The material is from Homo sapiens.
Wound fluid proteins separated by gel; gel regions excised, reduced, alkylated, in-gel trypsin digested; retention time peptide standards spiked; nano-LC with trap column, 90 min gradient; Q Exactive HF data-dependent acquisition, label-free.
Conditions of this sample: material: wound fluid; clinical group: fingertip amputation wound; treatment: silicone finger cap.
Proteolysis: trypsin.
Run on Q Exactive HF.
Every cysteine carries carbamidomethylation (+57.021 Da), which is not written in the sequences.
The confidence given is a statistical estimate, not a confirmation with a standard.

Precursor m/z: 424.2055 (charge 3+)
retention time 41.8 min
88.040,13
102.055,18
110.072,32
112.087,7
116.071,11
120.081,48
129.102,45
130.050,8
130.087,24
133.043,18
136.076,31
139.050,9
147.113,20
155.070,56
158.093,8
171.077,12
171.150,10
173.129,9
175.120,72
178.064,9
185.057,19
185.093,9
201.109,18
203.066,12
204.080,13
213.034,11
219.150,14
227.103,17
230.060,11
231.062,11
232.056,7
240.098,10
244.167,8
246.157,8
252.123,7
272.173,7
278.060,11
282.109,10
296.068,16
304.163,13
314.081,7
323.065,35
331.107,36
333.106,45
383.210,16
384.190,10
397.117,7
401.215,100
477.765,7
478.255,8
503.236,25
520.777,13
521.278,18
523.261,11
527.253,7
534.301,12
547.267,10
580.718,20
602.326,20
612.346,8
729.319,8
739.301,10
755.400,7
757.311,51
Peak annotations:
175.120,y1 +R
304.163,y2 +E
401.215,y3 +P
201.109,y3++
755.400,y7
520.777,y9++ +ER
231.062,b2 +(+27.99)-DS
757.311,b7
158.093,y1-NH3
383.210,y3-H2O
384.190,y3-NH3
739.301,b7-H2O
203.066,a2
729.319,a7
88.040,Imm-D
102.055,Imm-E
112.087,Imm-R-NH3
Peptide: (+27.99)-DSERPSGIPER
How sure: about even, 45%
Next best: DS(+27.99)ERPSGIPER (about even, 40%)
Too few site-determining ions to place the modification firmly.